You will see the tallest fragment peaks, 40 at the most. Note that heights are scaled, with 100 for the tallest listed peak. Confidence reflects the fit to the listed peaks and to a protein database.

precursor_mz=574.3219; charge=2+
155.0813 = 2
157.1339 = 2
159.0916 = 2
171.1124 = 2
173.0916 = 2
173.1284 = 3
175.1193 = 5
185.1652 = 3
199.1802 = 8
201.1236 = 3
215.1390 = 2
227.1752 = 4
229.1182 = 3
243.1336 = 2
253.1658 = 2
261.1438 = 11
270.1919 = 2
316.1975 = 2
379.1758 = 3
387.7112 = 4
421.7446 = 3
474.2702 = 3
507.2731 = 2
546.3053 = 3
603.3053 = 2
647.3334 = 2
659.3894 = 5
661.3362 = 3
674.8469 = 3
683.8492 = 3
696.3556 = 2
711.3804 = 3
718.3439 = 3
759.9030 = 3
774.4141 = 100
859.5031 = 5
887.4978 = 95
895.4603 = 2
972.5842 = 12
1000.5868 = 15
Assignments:
m/z 261.1438: y2
m/z 270.1919: b2
m/z 546.3053: b4
m/z 659.3894: b5
m/z 774.4141: b6
m/z 387.7112: b6++
m/z 887.4978: b7
m/z 1000.5868: b8
m/z 243.1336: y2-H2O
m/z 253.1658: b2-NH3
m/z 859.5031: a7
m/z 972.5842: a8
m/z 199.1802: LI-CO internal
m/z 201.1236: LD-CO internal
m/z 227.1752: LI internal
m/z 229.1182: LD internal
Assignment: IREFLDLIE - confident, 99%
PTMs: none; Theoretical neutral mass: 1146.6285 Da; Share of listed intensity explained: 81%; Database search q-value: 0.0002; Source protein: ATP phosphoribosyltransferase regulatory subunit (hisZ, O67223); Residues: 375-383; Species: Aquifex aeolicus; Stretches of unproven order: I1-R2, E3-F4

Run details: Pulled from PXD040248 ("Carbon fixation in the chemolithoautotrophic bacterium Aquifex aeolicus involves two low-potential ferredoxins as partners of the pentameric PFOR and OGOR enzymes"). This sample is of Aquifex aeolicus origin. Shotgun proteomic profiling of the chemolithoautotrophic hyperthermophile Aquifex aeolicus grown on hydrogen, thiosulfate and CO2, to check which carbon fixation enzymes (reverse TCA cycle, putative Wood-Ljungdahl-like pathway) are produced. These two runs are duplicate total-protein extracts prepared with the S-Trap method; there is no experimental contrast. Recorded for this sample: strain: VF5; material: cells; medium: SME mineral medium with H2/CO2 and thiosulfate; time: late exponential phase; extract: soluble fraction. The enzyme used for digestion was trypsin. Recorded with HCD fragmentation (instrument: Q Exactive).